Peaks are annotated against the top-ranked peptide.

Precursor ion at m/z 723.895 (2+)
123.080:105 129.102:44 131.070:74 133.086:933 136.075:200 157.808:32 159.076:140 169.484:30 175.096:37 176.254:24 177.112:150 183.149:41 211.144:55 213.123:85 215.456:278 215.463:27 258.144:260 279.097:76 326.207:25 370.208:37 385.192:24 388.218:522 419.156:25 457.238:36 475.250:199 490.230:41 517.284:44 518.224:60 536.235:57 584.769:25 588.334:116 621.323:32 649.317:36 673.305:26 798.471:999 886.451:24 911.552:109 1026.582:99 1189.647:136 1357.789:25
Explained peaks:
- 129.10: y1-H2O
- 136.08: Imm-Y
- 159.08: b2
- 183.15: internal LP-CO
- 211.14: internal LP
- 258.14: b3
- 279.10: internal YD
- 370.21: y4-H2O
- 388.22: y4
- 457.24: y5-H2O
- 475.25: y5
- 518.22: b5-H2O
- 536.24: b5
- 588.33: y6
- 621.32: a6
- 649.32: b6
- 798.47: y8
- 911.55: y9
- 1026.58: y10
- 1189.65: y11
Top hit: TGVYDLPILSPGSK (0.99)
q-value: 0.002
Protein: Sll1390 protein (sll1390, P74145)
Protein's organism: Synechocystis sp.
Specificity: one end was not made by the enzyme
Order not fixed by the main ion series: T1-G2, P7-I8, P11-K14

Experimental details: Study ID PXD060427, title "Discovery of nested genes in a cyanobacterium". Organism(s): Synechocystis sp. PCC 6803. Conditions of this sample: strain: PCC 6803 wild type; material: cells; genotype: wild type carrying rhamnose-inducible FLAG-tagged protein plasmid; medium: CD medium, high-density cultivation; time: 24 h after rhamnose induction; extract: anti-FLAG co-immunoprecipitation eluate. enzyme=trypsin. Acquired on Q Exactive HF. These are deconvoluted peaks, so an ion of higher charge, the precursor included, can appear at its 1+ m/z.